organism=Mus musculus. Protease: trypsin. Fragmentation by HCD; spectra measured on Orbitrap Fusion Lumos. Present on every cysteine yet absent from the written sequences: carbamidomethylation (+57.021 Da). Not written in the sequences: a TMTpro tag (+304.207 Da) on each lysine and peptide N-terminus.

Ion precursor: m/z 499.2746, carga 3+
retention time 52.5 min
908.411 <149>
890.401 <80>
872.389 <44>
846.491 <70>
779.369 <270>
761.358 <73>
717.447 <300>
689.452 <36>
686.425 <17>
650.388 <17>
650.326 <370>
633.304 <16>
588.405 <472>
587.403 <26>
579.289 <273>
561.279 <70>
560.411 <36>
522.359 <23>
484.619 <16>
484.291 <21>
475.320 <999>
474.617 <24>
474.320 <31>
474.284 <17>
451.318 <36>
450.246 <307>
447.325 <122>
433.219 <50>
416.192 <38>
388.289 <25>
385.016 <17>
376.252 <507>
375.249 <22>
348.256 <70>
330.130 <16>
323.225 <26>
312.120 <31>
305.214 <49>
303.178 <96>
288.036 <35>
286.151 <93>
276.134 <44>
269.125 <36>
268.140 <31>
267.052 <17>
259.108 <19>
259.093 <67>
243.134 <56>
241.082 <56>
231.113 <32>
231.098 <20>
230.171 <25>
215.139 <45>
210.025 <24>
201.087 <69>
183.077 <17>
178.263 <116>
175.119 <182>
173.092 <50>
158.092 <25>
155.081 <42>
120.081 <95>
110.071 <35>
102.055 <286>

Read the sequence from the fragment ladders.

Precursor m/z 499.2746 at 3+ works out to 1494.802 Da neutral mass.

y ions, from the C-terminus, starting at water plus a proton (19.018):
y1 175.119: +156.101 = R
y2 303.178: +128.059 = Q
y3 450.246: +147.068 = F
y4 579.289: +129.043 = E
y5 650.326: +71.037 = A
y6 779.369: +129.043 = E
y7 908.411: +129.042 = E
Going from the last y ion to the whole peptide (MH+): 587.40 = a gap (residues unknown)

b series, read from the N-terminus, beginning at a proton (1.007):
b1 376.252: +375.245 = A with the terminal +304.21
b2 475.320: +99.068 = V
b3 588.405: +113.085 = L/I
b4 717.447: +129.042 = E
b5 846.491: +129.044 = E

Match = AVLEEAEFQR, mass (calc.) = 1494.800 Da. Note that the steps do not separate L from I.

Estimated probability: 0.99
Ion assignments: 475.320 -> b2, 376.252 -> b1, 588.405 -> b3, 650.326 -> y5, 450.246 -> y3, 717.447 -> b4, 102.055 -> immonium E, 579.289 -> y4, 779.369 -> y6, 175.119 -> y1, 908.411 -> y7, 447.325 -> a2, 303.178 -> y2, 120.081 -> immonium F, 286.151 -> y2-NH3, 890.401 -> y7-H2O, 761.358 -> y6-H2O, 846.491 -> b5, 348.256 -> a1, 561.279 -> y4-H2O, 201.087 -> int. EA, 259.093 -> int. EE, 243.134 -> int. LE, 241.082 -> int. EE-H2O, 173.092 -> int. EA-CO, 433.219 -> y3-NH3, 305.214 -> intact tag, 215.139 -> int. LE-CO, 276.134 -> int. FQ, 689.452 -> a4, 560.411 -> a3, 312.120 -> int. EEA-H2O, 158.092 -> y1-NH3, 231.098 -> int. EE-CO, 183.077 -> int. EA-H2O, 633.304 -> y5-NH3, 330.130 -> int. EEA